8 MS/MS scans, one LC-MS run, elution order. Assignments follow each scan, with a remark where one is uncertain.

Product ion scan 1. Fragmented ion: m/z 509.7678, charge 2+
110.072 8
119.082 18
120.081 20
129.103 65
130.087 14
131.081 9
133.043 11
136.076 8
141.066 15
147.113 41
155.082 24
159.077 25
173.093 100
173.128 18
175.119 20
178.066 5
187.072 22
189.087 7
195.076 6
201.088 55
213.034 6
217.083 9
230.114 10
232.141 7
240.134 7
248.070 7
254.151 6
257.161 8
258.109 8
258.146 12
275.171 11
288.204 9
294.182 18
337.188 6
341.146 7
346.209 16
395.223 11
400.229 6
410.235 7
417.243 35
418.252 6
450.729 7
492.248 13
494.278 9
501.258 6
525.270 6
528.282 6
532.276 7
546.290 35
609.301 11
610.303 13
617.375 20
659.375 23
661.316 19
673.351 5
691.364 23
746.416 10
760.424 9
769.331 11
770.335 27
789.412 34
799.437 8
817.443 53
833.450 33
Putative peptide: AEGTIEAAQK isolated at M+1
Estimated confidence: secure
Annotation: a2 (173.093), y1-H2O (129.103), b2 (201.088), y8 (817.443), y1 (147.113), y5 (546.290), y4 (417.243), internal GT (159.077), y6 (659.375), internal EG (187.072), y3 (346.209), internal GT-H2O (141.066), y1-NH3 (130.087), y2-NH3 (258.146), y2 (275.171), a3 (230.114), internal GT-CO (131.081), y7 (760.424), b3 (258.109), y2-H2O (257.161), y8-H2O (799.437), b4-H2O (341.146), y5-H2O (528.282)

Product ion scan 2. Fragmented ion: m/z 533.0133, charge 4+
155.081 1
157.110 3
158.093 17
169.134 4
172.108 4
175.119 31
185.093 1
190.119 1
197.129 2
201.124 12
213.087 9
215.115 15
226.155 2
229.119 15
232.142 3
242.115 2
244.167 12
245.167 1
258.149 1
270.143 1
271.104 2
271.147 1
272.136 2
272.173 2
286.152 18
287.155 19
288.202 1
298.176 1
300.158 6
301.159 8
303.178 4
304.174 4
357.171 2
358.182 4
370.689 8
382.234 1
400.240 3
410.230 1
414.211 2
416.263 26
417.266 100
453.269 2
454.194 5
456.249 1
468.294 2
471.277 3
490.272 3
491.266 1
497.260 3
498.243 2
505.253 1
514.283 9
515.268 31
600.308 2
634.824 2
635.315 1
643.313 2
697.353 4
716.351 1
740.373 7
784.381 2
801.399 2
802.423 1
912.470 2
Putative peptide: C[Carbamidomethyl]PRPTTAKPVC[Carbamidomethyl]YPGSPDPK isolated at M+1
Estimated confidence: probable
Annotation: y2 (244.167), y7 (697.353), b6^2 (357.171), b7 (784.381), b8 (912.470), y2-H2O (226.155), y6 (600.308), b11^2 (634.824), y4 (456.249), b12^2 (716.351)

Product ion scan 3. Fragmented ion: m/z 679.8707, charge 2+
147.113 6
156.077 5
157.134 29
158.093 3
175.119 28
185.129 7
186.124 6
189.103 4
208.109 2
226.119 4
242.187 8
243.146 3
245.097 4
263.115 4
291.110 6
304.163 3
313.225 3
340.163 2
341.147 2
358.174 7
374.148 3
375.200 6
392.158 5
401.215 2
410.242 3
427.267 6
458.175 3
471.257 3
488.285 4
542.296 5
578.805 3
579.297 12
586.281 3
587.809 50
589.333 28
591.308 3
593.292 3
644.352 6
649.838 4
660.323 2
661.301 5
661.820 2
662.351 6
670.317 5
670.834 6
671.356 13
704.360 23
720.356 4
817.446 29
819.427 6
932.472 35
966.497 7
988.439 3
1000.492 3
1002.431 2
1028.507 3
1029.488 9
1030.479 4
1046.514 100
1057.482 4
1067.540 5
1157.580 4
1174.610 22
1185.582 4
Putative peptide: ALKNDLDTLAER
Estimated confidence: secure
Annotation: y9 (1046.514), y10^2 (587.809), y8 (932.472), a2 (157.134), y7 (817.446), y5 (589.333), y1 (175.119), y6 (704.360), y10 (1174.610), prec-NH3^2 (671.356), y10-NH3^2 (579.297), y9-NH3 (1029.488), internal LK (242.187), b2 (185.129), y3-NH3 (358.174), y3 (375.200), y11^2 (644.352), b4 (427.267), b5 (542.296), y10-NH3 (1157.580), y4 (488.285), internal KN (243.146), y2 (304.163), y1-NH3 (158.093), b4-NH3 (410.242), y4-NH3 (471.257), y9-H2O (1028.507), y10-H2O^2 (578.805), b3 (313.225)

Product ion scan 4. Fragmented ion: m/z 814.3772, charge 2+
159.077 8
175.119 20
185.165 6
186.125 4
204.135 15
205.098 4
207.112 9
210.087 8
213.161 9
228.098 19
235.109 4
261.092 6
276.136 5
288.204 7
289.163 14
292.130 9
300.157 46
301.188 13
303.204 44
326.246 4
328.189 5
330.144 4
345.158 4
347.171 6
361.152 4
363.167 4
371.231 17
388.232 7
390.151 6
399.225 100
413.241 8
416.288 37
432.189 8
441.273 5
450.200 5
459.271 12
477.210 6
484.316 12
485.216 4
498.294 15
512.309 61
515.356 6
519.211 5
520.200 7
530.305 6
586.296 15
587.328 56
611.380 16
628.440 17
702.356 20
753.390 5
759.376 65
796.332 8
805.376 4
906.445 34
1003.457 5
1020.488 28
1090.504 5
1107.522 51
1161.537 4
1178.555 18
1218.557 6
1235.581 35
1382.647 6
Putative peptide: ASSFGASNFGN[Deamidated]GAAVNR
Estimated confidence: secure
Annotation: y8 (759.376), y6 (587.328), y11 (1107.522), y13 (1235.581), y9 (906.445), y10 (1020.488), y7 (702.356), y1 (175.119), b3-H2O (228.098), y12 (1178.555), y2 (289.163), y4 (459.271), internal SFG (292.130), internal SF-CO (207.112), b5-H2O (432.189), b2 (159.077), y3 (388.232), y14 (1382.647), y5 (530.305), y13-NH3 (1218.557), b5 (450.200), y11-NH3 (1090.504), y10-NH3 (1003.457), internal FGA (276.136), prec-H2O^2 (805.376), internal SF (235.109), internal GASN (330.144), internal SFGA (363.167), internal FG (205.098), y12-NH3 (1161.537)

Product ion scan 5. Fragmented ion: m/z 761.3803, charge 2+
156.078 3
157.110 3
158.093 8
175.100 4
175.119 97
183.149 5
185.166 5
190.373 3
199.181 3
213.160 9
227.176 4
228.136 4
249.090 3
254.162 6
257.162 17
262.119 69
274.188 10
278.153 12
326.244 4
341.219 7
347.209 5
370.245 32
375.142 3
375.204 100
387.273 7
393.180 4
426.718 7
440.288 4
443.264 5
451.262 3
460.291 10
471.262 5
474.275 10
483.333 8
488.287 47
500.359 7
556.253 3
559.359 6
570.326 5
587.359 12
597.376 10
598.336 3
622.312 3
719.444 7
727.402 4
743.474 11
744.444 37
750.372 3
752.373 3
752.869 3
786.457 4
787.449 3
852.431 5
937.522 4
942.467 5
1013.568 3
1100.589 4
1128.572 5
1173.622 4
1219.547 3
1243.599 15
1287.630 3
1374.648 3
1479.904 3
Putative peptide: no reliable match

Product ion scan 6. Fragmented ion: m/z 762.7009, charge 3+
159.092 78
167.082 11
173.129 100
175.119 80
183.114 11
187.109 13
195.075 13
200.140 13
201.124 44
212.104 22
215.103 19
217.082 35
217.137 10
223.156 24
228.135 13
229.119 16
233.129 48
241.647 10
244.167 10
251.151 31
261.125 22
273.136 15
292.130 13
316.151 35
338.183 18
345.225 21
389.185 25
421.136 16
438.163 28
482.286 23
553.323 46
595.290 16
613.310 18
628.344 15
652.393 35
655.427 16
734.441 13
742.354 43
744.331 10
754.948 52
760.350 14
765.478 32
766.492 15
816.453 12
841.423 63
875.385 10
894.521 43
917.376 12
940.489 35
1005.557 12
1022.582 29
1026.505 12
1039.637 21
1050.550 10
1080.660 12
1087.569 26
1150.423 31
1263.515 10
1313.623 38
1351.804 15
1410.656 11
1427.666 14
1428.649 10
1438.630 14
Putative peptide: HLNTFM[Oxidation]DC[Carbamidomethyl]DLQELVAHGLR isolated at M+1
Estimated confidence: secure
Annotation: y1 (175.119), y4-NH3^2 (233.129), y5 (553.323), y8 (894.521), y6 (652.393), y7 (765.478), b9 (1150.423), b2 (251.151), y9 (1022.582), a2 (223.156), y4 (482.286), y3 (345.225), b5 (613.310), b6 (760.350), y9-NH3 (1005.557), b10 (1263.515), y4^2 (241.647), b7 (875.385)

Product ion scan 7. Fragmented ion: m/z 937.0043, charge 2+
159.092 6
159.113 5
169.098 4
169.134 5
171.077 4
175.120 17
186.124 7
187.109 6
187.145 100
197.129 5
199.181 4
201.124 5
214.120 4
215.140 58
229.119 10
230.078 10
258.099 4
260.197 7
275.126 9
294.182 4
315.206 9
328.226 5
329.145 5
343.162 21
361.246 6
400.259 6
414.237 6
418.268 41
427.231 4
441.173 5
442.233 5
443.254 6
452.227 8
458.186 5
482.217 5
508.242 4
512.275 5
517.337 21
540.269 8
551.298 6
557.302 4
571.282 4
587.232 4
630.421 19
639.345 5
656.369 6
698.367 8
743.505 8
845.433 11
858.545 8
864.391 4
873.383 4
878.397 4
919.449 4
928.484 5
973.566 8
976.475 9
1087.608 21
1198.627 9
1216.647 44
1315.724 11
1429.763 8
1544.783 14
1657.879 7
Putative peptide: TILDNVENDDILVGTLK isolated at M+1
Estimated confidence: secure
Annotation: a2 (187.145), b2 (215.140), y11 (1216.647), y4 (418.268), y10 (1087.608), y5 (517.337), internal LDN (343.162), y6 (630.421), y14 (1544.783), y12 (1315.724), internal LD (229.119), internal DN (230.078), y11-H2O (1198.627), y8 (858.545), b5-NH3 (540.269), y9 (973.566), y13 (1429.763), y7 (743.505), y15 (1657.879), y2 (260.197), internal NV-CO (186.124), b4 (443.254), y4-H2O (400.259), b6 (656.369), y3 (361.246), internal LDNV (442.233), b6-NH3 (639.345), b3 (328.226), internal LD-CO (201.124), internal DNV (329.145), b2-H2O (197.129), b5 (557.302), internal NV (214.120)

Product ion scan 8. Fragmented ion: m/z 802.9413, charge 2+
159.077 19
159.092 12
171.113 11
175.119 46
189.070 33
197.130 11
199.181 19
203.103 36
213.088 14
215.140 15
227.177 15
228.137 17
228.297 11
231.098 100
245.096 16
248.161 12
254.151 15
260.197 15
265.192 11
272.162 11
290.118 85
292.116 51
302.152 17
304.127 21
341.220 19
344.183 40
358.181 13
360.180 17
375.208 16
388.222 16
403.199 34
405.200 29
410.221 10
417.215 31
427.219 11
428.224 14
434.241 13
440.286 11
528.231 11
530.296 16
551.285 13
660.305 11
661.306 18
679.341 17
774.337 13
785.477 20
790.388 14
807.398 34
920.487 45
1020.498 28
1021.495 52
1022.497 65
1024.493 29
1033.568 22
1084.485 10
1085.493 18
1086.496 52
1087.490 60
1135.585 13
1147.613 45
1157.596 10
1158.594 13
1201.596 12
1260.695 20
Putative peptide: TELLNLLQQYSGPK isolated at M+1
Estimated confidence: secure
Annotation: b2 (231.098), y8 (920.487), y10 (1147.613), b3 (344.183), a2 (203.103), y7 (807.398), y9 (1033.568), y11 (1260.695), internal LLN (341.220), y6 (679.341), y4 (388.222), b2-H2O (213.088), y5 (551.285)

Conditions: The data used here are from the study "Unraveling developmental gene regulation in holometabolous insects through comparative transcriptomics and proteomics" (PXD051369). Sample origin: Bombyx mori. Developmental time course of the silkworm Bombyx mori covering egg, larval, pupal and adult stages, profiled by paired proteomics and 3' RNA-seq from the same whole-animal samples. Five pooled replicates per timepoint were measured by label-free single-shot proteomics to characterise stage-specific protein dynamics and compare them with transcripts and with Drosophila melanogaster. The sample: material: whole animal; time: pupa, day 3 post-pupation; stage: pupa. Enzymatic digestion was performed using trypsin. How were the spectra acquired? On Orbitrap Exploris 480, using HCD.